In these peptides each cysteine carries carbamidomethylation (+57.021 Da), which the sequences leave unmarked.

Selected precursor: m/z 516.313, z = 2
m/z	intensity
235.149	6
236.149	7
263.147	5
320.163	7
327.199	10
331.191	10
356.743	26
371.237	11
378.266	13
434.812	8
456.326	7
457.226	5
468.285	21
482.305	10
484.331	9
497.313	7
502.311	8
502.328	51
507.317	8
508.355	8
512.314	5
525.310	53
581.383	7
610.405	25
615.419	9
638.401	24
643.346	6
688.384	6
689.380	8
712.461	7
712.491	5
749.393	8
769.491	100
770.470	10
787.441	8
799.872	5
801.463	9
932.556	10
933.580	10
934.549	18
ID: VYGPIKELL
Assignment confidence: 99%
Elemental formula: C50H82N10O13; Share of listed intensity explained: 40%; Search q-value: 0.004; Cleavage: one end was not made by the enzyme; Stretches of unproven order: K6-E7
Interpreted peaks: 502.328 is y4; 615.419 is y5; 712.461 is y6; 769.491 is y7; 932.556 is y8; 320.163 is b3; 787.441 is b7; 235.149 is a2; 507.317 is precursor-H2O(2+); 468.285 is internal PIKE

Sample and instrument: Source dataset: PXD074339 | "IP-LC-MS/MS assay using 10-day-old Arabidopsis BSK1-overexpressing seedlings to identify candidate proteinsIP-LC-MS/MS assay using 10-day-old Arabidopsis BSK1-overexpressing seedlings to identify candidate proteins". Taxon: Arabidopsis thaliana. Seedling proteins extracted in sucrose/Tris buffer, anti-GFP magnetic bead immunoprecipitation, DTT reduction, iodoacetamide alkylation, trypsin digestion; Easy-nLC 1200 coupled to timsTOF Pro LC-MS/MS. Conditions of this sample: material: seedlings; time: 10 days; extract: anti-GFP immunoprecipitation. The digest was prepared with trypsin. These are CID spectra acquired on timsTOF Pro.